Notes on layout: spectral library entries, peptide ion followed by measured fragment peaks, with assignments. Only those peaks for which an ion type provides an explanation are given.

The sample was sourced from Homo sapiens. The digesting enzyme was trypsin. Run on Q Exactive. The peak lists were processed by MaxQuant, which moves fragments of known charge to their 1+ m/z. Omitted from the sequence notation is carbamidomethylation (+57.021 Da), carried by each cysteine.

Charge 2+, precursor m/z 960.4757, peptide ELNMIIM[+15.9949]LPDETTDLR
```
946.4442  100 [y8]
288.2022  57 [y2]
357.1750  56 [b3]
1255.6465  51 [y11-CH4SO]
1319.6451  39 [y11]
339.1654  36 [b3-H2O]
1142.5691  35 [y10-CH4SO]
1206.5537  33 [y10]
1059.5283  30 [y9]
488.2149  20 [b4]
734.3638  18 [y6]
243.1341  18 [b2]
359.1730  16 [int LNM]
175.1185  11 [y1]
218.0951  6 [int NM-CO]
605.3240  5 [y5]
215.1381  5 [a2]
225.1216  5 [b2-H2O]
261.1238  5 [int IM[+15.9949]]
246.0889  4 [int NM]
470.2044  4 [b4-H2O]
601.2961  4 [b5]
583.2833  4 [b5-H2O]
374.2102  4 [int IIM[+15.9949]]
228.1311  4 [int LN]
460.2188  3 [a4]
573.3003  3 [a5]
```
ID confidence: 0.99